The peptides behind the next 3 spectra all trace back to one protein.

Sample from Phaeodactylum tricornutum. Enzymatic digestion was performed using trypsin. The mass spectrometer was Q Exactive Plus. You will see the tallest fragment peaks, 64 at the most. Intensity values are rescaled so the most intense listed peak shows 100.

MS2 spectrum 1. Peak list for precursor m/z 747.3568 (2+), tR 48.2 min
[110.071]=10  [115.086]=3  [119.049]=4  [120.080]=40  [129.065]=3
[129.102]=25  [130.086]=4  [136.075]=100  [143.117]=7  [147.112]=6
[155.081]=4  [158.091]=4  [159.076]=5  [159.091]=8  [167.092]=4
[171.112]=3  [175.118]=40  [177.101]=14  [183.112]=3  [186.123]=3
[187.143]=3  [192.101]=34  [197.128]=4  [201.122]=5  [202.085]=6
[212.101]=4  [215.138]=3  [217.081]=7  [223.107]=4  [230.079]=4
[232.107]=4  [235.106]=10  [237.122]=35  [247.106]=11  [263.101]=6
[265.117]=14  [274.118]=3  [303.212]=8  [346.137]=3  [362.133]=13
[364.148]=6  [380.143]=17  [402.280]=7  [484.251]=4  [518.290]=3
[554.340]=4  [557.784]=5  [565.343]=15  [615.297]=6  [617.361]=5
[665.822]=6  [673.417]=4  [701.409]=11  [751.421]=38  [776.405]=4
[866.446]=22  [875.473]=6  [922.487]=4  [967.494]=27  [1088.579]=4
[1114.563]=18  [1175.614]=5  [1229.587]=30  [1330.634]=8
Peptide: YTDFTDWYVKR [0.99]
Assignments: {"175.118": "y1", "303.212": "y2", "402.280": "y3", "565.343": "y4", "751.421": "y5", "866.446": "y6", "967.494": "y7", "484.251": "y7²⁺", "1114.563": "y8", "557.784": "y8²⁺", "1229.587": "y9", "615.297": "y9²⁺", "1330.634": "y10", "665.822": "y10²⁺", "265.117": "b2", "380.143": "b3", "158.091": "y1-NH3", "247.106": "b2-H2O", "362.133": "b3-H2O", "237.122": "a2", "217.081": "int TD", "235.106": "int DF-CO", "263.101": "int DF", "346.137": "int TDF-H2O", "364.148": "int TDF", "120.080": "immonium F", "136.075": "immonium Y", "159.091": "immonium W"}

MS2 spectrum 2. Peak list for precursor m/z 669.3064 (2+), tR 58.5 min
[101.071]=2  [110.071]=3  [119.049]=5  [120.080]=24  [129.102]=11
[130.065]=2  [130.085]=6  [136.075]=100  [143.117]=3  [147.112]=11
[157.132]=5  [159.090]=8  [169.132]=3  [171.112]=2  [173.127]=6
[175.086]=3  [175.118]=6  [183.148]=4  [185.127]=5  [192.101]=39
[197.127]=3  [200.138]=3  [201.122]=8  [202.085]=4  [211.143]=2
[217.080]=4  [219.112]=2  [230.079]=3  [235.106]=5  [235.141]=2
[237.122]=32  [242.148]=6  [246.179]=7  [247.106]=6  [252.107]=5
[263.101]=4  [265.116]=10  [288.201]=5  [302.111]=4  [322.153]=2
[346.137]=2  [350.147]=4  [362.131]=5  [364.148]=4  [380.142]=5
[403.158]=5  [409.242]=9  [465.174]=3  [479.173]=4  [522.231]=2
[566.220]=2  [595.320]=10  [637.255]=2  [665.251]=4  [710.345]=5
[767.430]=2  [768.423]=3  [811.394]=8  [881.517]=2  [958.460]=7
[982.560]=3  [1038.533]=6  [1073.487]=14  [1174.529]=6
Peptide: YTDFTDWYVK [0.99]
Assignments: {"147.112": "y1", "246.179": "y2", "409.242": "y3", "595.320": "y4", "710.345": "y5", "811.394": "y6", "958.460": "y7", "1073.487": "y8", "1174.529": "y9", "265.116": "b2", "380.142": "b3", "129.102": "y1-H2O", "130.085": "y1-NH3", "247.106": "b2-H2O", "362.131": "b3-H2O", "237.122": "a2", "217.080": "int TD", "235.106": "int DF-CO", "263.101": "int DF", "302.111": "int DW", "322.153": "int WY-CO", "346.137": "int TDF-H2O", "350.147": "int WY", "364.148": "int TDF", "403.158": "int TDW", "465.174": "int DWY", "479.173": "int DFTD", "566.220": "int TDWY", "120.080": "immonium F", "136.075": "immonium Y", "159.090": "immonium W"}

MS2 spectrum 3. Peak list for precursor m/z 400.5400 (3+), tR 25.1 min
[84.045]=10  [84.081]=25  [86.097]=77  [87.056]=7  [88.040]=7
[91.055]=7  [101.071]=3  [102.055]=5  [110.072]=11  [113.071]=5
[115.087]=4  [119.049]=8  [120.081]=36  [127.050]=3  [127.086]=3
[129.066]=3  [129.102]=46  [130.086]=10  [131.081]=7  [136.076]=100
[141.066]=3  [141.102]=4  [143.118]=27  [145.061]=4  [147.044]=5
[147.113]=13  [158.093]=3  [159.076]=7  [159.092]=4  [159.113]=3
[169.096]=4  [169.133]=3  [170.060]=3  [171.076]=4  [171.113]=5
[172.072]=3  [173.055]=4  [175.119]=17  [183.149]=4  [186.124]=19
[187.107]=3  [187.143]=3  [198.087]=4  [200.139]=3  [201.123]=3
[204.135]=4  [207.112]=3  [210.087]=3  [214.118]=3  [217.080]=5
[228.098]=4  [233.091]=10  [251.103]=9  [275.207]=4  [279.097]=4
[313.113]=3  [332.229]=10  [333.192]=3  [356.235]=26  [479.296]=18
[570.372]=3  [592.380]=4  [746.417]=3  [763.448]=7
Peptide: YDGTGNIFGKK [0.99]
Assignments: {"147.113": "y1", "275.207": "y2", "332.229": "y3", "479.296": "y4", "592.380": "y5", "763.448": "y7", "279.097": "b2", "129.102": "y1-H2O", "130.086": "y1-NH3", "746.417": "y7-NH3", "251.103": "a2", "131.081": "int GT-CO", "141.066": "int GT-H2O", "145.061": "int DG-CO", "159.076": "int GT", "172.072": "int GN", "173.055": "int DG", "186.124": "int GK", "333.192": "int FGK", "84.081": "immonium K-NH3", "86.097": "immonium L/I", "87.056": "immonium N", "88.040": "immonium D", "120.081": "immonium F", "136.076": "immonium Y"}

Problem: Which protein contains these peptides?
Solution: Uncharacterized protein (PTTT1_LOCUS38494, A0A8J9X6N9).

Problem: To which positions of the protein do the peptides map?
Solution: YTDFTDWYVK (68-77), YTDFTDWYVKR (68-78), YDGTGNIFGKK (110-120).

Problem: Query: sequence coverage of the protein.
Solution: The sequence coverage is 22 of 126 residues, equal to 17%.